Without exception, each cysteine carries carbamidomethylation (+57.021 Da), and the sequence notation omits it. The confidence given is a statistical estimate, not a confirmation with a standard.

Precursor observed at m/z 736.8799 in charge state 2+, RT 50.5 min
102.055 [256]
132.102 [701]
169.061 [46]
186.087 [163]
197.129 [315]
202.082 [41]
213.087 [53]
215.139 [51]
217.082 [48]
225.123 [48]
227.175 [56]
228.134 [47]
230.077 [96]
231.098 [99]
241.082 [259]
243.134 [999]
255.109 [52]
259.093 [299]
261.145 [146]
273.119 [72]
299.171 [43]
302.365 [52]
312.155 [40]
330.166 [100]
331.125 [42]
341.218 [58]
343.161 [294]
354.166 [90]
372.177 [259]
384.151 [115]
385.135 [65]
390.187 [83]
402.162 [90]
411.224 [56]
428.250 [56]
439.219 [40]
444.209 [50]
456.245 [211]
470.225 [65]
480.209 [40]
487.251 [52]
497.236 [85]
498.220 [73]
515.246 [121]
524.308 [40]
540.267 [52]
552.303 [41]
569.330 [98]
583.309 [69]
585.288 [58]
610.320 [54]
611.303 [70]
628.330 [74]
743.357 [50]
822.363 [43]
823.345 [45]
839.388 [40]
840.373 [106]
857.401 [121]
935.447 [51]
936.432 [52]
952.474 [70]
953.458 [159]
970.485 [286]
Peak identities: 132.102 y1 | 261.145 y2 | 390.187 y3 | 186.087 b2 | 273.119 b3 | 402.162 b4 | 515.246 b5 | 628.330 b6 | 743.357 b7 | 857.401 b8 | 970.485 b9 | 243.134 y2-H2O | 372.177 y3-H2O | 169.061 b2-NH3 | 255.109 b3-H2O | 384.151 b4-H2O | 385.135 b4-NH3 | 497.236 b5-H2O | 498.220 b5-NH3 | 610.320 b6-H2O | 611.303 b6-NH3 | 839.388 b8-H2O | 840.373 b8-NH3 | 952.474 b9-H2O | 953.458 b9-NH3 | 487.251 a5 | 202.082 int(NS) | 217.082 int(SE) | 227.175 int(LL) | 228.134 int(NL) | 230.077 int(DN) | 231.098 int(EE-CO) | 241.082 int(EE-H2O) | 259.093 int(EE) | 312.155 int(SEL-H2O) | 330.166 int(SEL) | 331.125 int(NSE) | 341.218 int(NLI) | 343.161 int(LDN) | 444.209 int(NSEL) | 456.245 int(LLDN) | 102.055 imm(E)
Likeliest peptide: ANSELLDNLIEEI, 99%
Modified residues: none
Chemical formula: C63H105N15O25
Precursor mass error: +3.2 ppm
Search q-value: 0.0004
Protein's organism: Legionella pneumophila
Precursor neutral mass: 1471.745 Da
Residues the ladder does not order: A1-N2

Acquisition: The sample is from Legionella pneumophila. Enzyme: trypsin. Instrument: Q Exactive (fragmentation by HCD).